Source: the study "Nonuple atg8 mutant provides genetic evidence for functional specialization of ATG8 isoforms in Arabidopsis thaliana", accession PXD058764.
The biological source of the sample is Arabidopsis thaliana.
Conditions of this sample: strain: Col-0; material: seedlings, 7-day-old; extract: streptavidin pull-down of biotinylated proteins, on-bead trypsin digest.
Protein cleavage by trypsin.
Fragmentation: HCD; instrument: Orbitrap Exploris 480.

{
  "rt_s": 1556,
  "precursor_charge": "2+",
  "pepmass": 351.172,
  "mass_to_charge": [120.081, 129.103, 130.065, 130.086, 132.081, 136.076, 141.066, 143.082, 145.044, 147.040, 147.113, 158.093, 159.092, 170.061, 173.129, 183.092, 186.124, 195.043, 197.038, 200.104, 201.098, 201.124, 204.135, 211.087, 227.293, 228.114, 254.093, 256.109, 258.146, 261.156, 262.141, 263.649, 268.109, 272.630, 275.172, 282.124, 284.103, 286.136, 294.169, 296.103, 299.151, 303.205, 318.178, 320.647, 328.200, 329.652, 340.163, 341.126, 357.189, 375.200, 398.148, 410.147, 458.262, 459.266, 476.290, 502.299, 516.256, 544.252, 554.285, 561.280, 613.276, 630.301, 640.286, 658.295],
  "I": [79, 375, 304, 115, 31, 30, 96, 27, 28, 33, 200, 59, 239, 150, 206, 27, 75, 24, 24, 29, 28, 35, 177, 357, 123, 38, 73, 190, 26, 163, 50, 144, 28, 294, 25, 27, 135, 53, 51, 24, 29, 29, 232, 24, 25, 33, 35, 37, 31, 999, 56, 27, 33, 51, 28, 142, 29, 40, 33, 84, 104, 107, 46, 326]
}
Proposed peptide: AS[Dehydrated]WGGGGK
Assignment confidence: 90%
Not ruled out: none found
Monoisotopic mass: 700.3293 Da
Intensity explained: 53%
Cleavages seen: 7 of 7
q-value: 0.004
Neutral mass: 700.329 Da
Order taken from the database: none
Identified fragments:
375.200 y5
129.103 y1-H2O
272.630 y6-NH3 2+
159.092 imm. W
318.178 y4
147.113 y1
256.109 S[Dehydrated]W internal
204.135 y2
261.156 y3
130.086 y1-NH3
630.301 y7
613.276 y7-NH3
141.066 b2
561.280 y6
186.124 y2-H2O
544.252 y6-NH3
228.114 S[Dehydrated]W-CO internal
299.151 a3